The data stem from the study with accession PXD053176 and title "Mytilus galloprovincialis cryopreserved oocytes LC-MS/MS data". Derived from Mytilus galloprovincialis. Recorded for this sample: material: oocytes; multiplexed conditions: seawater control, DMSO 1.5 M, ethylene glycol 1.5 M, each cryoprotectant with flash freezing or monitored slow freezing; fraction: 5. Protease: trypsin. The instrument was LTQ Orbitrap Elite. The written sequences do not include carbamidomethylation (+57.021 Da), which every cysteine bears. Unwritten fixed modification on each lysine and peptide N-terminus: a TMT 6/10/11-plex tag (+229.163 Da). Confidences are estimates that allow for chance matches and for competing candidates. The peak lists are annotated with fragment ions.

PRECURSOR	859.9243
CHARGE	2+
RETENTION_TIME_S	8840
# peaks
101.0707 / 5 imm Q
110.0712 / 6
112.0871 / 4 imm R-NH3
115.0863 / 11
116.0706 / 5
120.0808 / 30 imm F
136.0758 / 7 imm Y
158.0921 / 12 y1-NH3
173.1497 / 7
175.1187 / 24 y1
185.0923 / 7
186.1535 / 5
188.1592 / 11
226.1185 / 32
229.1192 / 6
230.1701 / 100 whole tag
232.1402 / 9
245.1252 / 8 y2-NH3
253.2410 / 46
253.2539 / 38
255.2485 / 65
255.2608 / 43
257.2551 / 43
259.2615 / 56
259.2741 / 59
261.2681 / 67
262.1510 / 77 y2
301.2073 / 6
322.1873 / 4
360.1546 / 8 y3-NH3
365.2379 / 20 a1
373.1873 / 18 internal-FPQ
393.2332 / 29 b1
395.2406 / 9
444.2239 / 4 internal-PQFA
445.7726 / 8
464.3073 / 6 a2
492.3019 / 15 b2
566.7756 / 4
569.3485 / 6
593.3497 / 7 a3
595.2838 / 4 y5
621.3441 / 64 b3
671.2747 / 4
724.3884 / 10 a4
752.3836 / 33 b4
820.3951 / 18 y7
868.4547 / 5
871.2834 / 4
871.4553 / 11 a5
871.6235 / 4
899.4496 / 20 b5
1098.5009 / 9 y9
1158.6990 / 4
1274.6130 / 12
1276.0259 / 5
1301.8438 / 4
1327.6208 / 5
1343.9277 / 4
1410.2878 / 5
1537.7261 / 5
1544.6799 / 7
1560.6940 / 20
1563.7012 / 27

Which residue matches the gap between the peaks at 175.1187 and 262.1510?
The distance between the peaks is 87.0323, which fits the residue mass of serine (S), 87.0320.

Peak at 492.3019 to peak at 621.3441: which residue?
It works out to 129.0422, which fits glutamate (E) (residue mass 129.0426).

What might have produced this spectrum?
  YVEMFPQFADSR (0.99)